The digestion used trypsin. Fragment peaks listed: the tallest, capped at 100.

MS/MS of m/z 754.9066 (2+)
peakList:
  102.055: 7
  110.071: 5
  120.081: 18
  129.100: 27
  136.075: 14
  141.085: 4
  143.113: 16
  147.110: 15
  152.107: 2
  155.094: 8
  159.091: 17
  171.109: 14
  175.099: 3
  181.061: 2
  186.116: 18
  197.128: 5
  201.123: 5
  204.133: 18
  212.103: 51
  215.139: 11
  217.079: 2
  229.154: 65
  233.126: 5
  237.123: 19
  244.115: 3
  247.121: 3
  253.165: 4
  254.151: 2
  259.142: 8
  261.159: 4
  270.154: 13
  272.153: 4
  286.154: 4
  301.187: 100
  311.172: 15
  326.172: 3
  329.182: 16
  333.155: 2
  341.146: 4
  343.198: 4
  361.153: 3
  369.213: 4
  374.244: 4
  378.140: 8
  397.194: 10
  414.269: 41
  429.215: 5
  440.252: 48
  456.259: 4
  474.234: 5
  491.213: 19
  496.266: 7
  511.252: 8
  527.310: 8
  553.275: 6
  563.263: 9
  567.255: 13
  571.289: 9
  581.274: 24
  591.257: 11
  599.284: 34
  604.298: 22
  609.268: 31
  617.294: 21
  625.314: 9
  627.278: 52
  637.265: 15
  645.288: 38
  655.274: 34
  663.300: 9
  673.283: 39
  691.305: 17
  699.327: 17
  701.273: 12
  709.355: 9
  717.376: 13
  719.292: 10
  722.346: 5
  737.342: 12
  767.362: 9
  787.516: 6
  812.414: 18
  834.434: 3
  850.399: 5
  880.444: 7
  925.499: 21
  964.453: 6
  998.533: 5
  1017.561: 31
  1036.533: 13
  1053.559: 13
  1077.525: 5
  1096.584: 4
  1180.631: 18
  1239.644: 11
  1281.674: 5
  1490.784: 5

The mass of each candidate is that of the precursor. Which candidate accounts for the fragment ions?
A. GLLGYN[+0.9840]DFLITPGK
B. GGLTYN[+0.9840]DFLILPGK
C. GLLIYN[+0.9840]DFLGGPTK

It's B: GGLTYN[+0.9840]DFLILPGK. Matched b and y fragment ions: 2 for A, 8 for B and 1 for C.

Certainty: confident
What each peak is: [(120.081, "Imm-F"), (136.075, "Imm-Y"), (204.133, "y(2)"), (301.187, "y(3)"), (311.172, "b(4)-18"), (329.182, "b(4)"), (374.244, "internal-FLI"), (414.269, "y(4)"), (474.234, "b(5)-18"), (491.213, "internal-N[+0.9840]DFL"), (717.376, "y(13)-18^2+"), (787.516, "y(7)"), (964.453, "b(9)-18"), (1017.561, "y(9)"), (1077.525, "b(10)-18"), (1180.631, "y(10)"), (1281.674, "y(11)")]